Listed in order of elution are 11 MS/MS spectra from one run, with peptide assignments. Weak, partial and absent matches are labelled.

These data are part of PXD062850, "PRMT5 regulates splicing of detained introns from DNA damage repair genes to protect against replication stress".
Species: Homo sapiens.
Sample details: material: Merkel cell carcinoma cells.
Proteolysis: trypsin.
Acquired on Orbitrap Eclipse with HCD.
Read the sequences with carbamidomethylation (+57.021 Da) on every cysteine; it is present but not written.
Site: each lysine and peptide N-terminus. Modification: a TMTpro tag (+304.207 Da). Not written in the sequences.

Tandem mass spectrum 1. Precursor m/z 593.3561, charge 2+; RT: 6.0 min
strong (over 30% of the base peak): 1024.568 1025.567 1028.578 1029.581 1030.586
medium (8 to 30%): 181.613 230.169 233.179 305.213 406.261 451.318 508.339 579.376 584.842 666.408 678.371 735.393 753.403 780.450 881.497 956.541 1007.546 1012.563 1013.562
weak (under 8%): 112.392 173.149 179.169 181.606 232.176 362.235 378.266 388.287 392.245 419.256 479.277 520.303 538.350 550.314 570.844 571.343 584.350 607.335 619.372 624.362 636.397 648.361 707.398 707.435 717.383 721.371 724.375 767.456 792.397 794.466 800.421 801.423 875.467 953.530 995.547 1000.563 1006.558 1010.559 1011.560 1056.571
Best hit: SSAGGAK
Confidence: 55%
Runners-up: SSAGAGK, probability 10%; something else, probability 35%
The peaks leave doubt about the order of one residue pair.
Neutral mass: 1184.698 Da
Fragment ions for the first candidate:
m/z 305.213: tag ion
m/z 392.245: b1
m/z 451.318: y1
m/z 479.277: b2
m/z 550.314: b3
m/z 579.376: y3
m/z 584.350: precursor-H2O++
m/z 584.842: precursor-NH3++
m/z 607.335: b4
m/z 619.372: y4-NH3
m/z 636.397: y4
m/z 707.398: a6
m/z 707.435: y5
m/z 717.383: b6-H2O
m/z 735.393: b6
m/z 794.466: y6

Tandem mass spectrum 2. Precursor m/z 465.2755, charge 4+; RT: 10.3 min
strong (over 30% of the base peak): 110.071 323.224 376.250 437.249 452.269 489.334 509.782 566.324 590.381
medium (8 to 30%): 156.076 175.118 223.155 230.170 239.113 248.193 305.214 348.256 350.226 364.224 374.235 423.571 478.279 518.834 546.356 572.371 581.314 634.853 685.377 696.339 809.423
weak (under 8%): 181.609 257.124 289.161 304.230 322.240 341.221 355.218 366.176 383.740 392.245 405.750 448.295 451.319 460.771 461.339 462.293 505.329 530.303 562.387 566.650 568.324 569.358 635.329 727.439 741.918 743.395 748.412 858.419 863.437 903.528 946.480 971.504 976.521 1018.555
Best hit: not identified
Neutral mass: 1857.073 Da

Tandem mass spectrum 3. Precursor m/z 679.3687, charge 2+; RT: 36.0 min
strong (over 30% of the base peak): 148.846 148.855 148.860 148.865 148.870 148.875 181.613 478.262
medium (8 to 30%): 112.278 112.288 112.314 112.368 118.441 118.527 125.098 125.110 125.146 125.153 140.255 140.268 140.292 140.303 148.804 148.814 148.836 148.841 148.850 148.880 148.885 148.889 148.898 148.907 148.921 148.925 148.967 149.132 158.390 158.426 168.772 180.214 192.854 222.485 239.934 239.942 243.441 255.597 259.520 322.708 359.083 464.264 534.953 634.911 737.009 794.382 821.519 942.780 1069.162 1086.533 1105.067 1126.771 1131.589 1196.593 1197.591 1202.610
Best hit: no reliable match
Neutral mass: 1356.723 Da

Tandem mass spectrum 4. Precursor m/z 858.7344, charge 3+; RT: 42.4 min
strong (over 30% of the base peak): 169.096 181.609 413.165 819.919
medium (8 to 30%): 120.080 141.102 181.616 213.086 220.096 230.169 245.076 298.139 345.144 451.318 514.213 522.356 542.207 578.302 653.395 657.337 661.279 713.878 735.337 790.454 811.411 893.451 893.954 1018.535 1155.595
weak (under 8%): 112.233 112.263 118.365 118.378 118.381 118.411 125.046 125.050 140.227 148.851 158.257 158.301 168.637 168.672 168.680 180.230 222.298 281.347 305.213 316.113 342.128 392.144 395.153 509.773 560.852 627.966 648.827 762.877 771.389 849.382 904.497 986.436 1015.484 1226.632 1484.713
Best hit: none found
Neutral mass: 2573.181 Da

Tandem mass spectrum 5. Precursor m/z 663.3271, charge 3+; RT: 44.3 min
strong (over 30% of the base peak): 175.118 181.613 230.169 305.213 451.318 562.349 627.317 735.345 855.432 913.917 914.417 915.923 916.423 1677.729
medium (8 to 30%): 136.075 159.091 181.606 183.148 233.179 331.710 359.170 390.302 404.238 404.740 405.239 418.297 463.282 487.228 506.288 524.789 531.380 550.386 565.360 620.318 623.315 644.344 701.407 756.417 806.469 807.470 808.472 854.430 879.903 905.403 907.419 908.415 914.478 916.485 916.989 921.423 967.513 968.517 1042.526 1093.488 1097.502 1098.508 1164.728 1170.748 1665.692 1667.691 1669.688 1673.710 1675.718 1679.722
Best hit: not identified
Neutral mass: 1986.959 Da

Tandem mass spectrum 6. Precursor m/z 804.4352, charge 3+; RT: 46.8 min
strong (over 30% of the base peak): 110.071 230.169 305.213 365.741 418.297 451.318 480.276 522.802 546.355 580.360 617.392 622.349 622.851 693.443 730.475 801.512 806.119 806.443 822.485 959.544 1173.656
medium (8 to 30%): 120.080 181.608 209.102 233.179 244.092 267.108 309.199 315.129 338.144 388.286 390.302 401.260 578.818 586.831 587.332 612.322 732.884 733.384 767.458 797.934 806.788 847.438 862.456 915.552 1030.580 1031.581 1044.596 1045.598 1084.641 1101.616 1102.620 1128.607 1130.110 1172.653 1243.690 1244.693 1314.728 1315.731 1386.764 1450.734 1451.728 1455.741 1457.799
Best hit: LASRCSPPAAPYITRQYR
Confidence: 55%
Runners-up: something else, probability 45%
Neutral mass: 2410.284 Da
Fragment ions:
m/z 578.818: b8-NH3++
m/z 587.332: b8++
m/z 622.349: y4
m/z 622.851: b9++
m/z 1173.656: b8
m/z 1244.693: b9
m/z 1315.731: b10

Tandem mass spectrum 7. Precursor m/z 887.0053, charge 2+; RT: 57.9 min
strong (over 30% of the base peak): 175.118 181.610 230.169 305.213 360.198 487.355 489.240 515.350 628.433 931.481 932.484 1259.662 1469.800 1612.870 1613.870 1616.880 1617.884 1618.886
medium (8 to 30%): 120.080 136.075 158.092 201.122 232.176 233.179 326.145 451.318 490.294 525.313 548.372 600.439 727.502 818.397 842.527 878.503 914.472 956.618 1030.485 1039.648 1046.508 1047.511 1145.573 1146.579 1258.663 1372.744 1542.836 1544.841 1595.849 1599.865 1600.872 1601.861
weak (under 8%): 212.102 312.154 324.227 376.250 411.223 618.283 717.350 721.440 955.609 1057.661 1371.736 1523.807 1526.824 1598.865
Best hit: unassigned
Neutral mass: 1771.996 Da

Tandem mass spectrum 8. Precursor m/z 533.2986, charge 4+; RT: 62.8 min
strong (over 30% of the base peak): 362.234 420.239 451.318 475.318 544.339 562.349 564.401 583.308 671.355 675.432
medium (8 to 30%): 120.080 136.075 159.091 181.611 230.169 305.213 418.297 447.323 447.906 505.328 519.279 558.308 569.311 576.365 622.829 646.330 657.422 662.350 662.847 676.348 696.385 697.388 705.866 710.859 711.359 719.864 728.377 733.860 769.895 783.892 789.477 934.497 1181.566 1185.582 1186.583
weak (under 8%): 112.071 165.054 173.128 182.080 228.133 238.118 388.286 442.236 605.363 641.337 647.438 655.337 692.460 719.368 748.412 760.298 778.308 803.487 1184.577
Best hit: no peptide assigned
Neutral mass: 2129.165 Da

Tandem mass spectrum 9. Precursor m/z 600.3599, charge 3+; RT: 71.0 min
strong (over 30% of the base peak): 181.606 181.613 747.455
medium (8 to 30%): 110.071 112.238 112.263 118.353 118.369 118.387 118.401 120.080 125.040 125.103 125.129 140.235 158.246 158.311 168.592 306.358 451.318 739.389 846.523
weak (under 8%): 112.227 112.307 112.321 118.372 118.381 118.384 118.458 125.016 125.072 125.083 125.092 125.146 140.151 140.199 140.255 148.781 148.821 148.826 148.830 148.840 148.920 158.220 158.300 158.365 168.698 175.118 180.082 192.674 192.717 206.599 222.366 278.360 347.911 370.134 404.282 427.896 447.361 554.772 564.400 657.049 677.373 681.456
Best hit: unidentified
Neutral mass: 1798.058 Da

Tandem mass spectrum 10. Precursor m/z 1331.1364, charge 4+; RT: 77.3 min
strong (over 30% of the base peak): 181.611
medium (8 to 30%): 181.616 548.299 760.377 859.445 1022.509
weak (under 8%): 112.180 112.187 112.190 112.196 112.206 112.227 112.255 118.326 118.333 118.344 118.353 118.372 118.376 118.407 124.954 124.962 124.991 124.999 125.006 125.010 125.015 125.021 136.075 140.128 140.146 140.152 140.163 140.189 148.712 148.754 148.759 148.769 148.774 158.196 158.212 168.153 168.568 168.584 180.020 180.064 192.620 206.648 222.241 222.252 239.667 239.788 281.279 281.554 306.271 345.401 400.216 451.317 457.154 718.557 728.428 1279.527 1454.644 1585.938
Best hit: unidentified
Neutral mass: 5320.516 Da

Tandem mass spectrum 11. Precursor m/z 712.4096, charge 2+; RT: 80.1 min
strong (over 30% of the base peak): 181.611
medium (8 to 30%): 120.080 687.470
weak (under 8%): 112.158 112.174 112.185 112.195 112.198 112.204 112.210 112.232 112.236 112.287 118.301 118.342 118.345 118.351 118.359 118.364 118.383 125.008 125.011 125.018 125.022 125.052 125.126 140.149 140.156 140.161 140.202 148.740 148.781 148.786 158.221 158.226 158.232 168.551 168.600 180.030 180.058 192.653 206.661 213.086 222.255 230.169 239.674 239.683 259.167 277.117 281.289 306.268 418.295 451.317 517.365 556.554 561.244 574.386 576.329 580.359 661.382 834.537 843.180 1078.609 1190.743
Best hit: no confident match
Neutral mass: 1422.805 Da